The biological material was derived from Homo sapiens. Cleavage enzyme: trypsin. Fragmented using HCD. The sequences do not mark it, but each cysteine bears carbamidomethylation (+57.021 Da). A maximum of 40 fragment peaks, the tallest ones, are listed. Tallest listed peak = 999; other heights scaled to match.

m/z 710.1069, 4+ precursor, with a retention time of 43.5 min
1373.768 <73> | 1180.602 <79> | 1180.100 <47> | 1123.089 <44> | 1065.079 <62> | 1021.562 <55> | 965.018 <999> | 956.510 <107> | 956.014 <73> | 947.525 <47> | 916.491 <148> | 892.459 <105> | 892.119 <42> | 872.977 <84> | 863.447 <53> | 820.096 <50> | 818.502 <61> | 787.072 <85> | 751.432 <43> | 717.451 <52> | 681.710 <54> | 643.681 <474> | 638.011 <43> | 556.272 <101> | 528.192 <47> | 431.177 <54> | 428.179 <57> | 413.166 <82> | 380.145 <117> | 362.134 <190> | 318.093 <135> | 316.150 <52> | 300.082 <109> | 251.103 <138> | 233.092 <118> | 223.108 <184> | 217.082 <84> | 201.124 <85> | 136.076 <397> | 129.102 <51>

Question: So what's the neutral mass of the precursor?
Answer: With 1.00728 as the proton mass, (m/z − 1.00728) × 4 = 2836.398 Da.

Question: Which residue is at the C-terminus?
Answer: The residue is lysine (K).

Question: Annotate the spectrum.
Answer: 717.45 = y7 | 818.50 = y8 | 1373.77 = y13 | 751.43 = y14++ | 872.98 = y17++ | 916.49 = y18++ | 965.02 = y19++ | 643.68 = y19+++ | 1021.56 = y20++ | 1065.08 = y21++ | 1180.10 = y23++ | 787.07 = y23+++ | 820.10 = y24+++ | 892.12 = y26+++ | 251.10 = b2 | 380.15 = b3 | 129.10 = y1-H2O | 956.01 = y19-H2O++ | 956.51 = y19-NH3++ | 233.09 = b2-H2O | 362.13 = b3-H2O | 223.11 = a2 | 201.12 = int. SL | 217.08 = int. SE | 300.08 = int. DDS-H2O | 316.15 = int. SEV | 318.09 = int. DDS | 428.18 = int. PSGGE | 431.18 = int. SEVD | 556.27 = int. PSKNE | 136.08 = immonium Y | 892.46 = y26+++ 13C | 1180.60 = y23++ 13C

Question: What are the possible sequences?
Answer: YSEVDDSLPSGGEKPSKNETGLLSSIK
Estimated probability: 0.99

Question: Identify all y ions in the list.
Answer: y7, y8, y13, y14, y17, y18, y19, y20, y21, y23, y24 and y26.

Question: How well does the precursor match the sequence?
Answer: m/z (calc) = 710.1067; error = +0.2 ppm.

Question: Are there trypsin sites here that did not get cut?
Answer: 1, C-terminal to K17.

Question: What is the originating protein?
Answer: CTD small phosphatase-like protein 2 (CTDSPL2, Q05D32), residues 27 to 53.